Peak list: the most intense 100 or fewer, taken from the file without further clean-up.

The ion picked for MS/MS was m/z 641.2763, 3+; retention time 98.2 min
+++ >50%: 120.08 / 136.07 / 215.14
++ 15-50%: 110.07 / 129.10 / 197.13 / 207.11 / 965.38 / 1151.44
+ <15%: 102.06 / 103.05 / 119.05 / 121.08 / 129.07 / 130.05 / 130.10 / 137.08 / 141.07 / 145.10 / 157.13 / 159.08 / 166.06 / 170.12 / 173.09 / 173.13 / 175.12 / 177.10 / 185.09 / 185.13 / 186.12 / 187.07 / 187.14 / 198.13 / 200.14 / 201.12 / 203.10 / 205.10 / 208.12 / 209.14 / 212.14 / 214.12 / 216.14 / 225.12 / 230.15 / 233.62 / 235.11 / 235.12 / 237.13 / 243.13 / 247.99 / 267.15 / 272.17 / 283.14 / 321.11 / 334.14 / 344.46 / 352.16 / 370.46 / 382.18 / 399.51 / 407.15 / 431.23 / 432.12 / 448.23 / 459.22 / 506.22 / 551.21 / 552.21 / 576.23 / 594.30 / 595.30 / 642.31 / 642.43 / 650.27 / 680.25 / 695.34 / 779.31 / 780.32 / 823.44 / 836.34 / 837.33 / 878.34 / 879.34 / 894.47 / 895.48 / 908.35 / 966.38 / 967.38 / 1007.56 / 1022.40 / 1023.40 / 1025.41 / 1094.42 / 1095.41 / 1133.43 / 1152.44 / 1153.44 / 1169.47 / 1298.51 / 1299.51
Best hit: EIAYFFGEGEVC(+305.07)PR
Confidence: very likely, 90%
Could also be: -
Modifications: glutathionylation on C12 | Elemental formula: C84H120N20O28S2 | Calculated monoisotopic mass: 1920.8022 Da | Share of listed intensity explained: 62% | Bonds covered: 10 of 13 | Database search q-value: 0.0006 | Protein: Nucleoside diphosphate kinase (ndk, P0A764) | Position in protein: 128-141 | Neutral mass: 1920.807 Da | Residues the ladder does not order: E1-I2, A3-F5
Peak annotations:
136.07,Imm-Y
120.08,Imm-F
215.14,a2
1151.44,y8
965.38,y6
207.11,AY-CO internal
187.07,GE internal
1152.44,y8 iso1
966.38,y6 iso1
102.06,a1
205.10,FG internal
175.12,y1
779.31,y4
382.18,AYF internal
1298.51,y9
235.11,AY internal
243.13,b2
680.25,y3
459.22,b4-H2O
137.08,Imm-Y iso1
1094.42,y7
216.14,a2 iso1
121.08,Imm-F iso1
159.08,GE-CO internal
225.12,b2-H2O
1153.44,y8 iso2
272.17,y2
908.35,y5
1299.51,y9 iso1
352.16,FFG internal
967.38,y6 iso2
177.10,FG-CO internal
185.13,IA internal
780.32,y4 iso1
1133.43,y8-H2O
1095.41,y7 iso1
157.13,IA-CO internal
576.23,y8^2
334.14,FGE internal
208.12,AY-CO internal iso1

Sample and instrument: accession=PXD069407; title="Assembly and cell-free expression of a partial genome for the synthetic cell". The sample: material: cell-free expression reaction (PURE system); time: 16 h at 37 °C; extract: tryptic digest. Cleavage enzyme: trypsin. The spectra were recorded on Q Exactive.